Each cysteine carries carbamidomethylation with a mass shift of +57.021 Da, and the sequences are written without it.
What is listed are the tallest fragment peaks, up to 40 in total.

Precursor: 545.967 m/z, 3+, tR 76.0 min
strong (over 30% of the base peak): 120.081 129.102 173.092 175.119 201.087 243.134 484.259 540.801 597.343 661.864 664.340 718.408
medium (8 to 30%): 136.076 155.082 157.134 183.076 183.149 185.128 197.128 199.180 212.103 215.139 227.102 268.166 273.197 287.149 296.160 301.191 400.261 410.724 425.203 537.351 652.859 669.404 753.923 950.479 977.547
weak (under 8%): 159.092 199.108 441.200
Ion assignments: 175.119 (y1 +R), 664.340 (y6), 410.724 (y7²⁺ +R), 484.259 (y8²⁺ +F), 540.801 (y9²⁺ +I), 597.343 (y10²⁺ +L), 661.864 (y11²⁺ +E), 718.408 (y12²⁺ +I), 753.923 (y13²⁺ +A), 201.087 (b2 +EA), 950.479 (y8-NH3), 652.859 (y11-H2O²⁺), 183.076 (b2-H2O), 296.160 (b3-H2O), 425.203 (b4-H2O), 173.092 (a2), 155.082 (internal-PG), 157.134 (internal-AI-CO), 185.128 (internal-AI), 215.139 (internal-IE-CO), 243.134 (internal-IE), 120.081 (immonium F)
Sequence: EAIELIFRPGFSTR [very high, 99%]
Theoretical neutral mass: 1634.8780 Da
Matched intensity: 77%
Backbone bonds with an ion: 9 of 13
Order not shown by the fragments: P9-T13

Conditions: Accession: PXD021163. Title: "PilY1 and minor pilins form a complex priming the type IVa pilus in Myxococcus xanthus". This sample is of Myxococcus xanthus DK 1622 origin. Digestion protease: trypsin. Acquired on Q Exactive.